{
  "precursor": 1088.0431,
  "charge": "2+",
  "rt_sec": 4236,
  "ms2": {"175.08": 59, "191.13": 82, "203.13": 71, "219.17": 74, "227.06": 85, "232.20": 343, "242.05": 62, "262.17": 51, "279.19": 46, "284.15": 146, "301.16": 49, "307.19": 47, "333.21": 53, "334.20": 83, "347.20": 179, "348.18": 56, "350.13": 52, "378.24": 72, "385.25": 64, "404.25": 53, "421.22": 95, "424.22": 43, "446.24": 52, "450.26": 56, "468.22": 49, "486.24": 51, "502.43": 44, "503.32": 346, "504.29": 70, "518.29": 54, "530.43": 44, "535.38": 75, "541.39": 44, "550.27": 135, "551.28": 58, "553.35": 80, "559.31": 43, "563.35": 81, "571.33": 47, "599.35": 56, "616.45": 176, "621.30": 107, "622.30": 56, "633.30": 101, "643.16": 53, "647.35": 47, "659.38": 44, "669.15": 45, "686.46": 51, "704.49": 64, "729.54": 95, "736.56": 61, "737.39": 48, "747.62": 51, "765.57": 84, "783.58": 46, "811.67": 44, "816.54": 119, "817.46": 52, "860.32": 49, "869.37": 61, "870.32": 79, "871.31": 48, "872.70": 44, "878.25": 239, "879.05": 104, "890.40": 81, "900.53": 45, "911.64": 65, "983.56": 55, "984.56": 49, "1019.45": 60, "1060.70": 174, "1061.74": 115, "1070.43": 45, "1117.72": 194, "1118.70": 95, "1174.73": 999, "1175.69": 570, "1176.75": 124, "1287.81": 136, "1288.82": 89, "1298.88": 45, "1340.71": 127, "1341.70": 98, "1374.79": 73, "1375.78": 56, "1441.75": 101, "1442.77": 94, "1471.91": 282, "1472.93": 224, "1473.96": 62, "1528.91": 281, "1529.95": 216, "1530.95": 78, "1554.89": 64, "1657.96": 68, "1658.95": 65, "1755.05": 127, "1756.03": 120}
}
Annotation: 1174.73: y12, 1175.69: y12 isotope, 503.32: y5, 232.20: y2, 1471.91: y15, 1528.91: y16, 878.25: y18++, 1472.93: y15 isotope, 1529.95: y16 isotope, 1117.72: y11, 347.20: y3, 616.45: y6, 1060.70: y10, 1287.81: y13, 1755.05: y18, 1756.03: y18 isotope, 816.54: y8, 1061.74: y10 isotope, 1118.70: y11 isotope, 729.54: y7, 421.22: b4, 1288.82: y13 isotope, 334.20: b3, 191.13: a2, 219.17: b2, 1374.79: y14, 504.29: y5 isotope, 1657.96: y17, 1658.95: y17 isotope, 704.49: b7, 736.56: y15++, 175.08: y1, 1375.78: y14 isotope, 599.35: y6-NH3, 983.56: b10-H2O, 518.29: b5, 404.25: b4-NH3, 446.24: y4, 817.46: y8 isotope, 686.46: b7-H2O, 486.24: y5-NH3, 647.35: b6
Best match: AFDSPEGPSIGGPFSLIGVDGR, 99%
Chemical formula: C97H147N25O32
Matched intensity: 63%
Bond coverage: 19 of 21
From protein: Electon transport protein SCO1/SCO2, putative (Tb09.160.1140, Q38FS2)
Residues: 105-126
Species: Trypanosoma brucei
Measured neutral mass: 2174.072 Da

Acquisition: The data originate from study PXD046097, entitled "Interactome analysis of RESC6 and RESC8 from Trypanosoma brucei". Sample species: Trypanosoma brucei. Sample conditions: strain: procyclic form 29-13; material: mitochondrial extract; extract: streptavidin pulldown of biotinylated proteins; genotype: RESC8-TurboID, RESC14 RNAi. Digested with trypsin. Spectra were recorded on Orbitrap Fusion Lumos using HCD fragmentation. Fragment masses are of low resolution, good to about 0.5 m/z.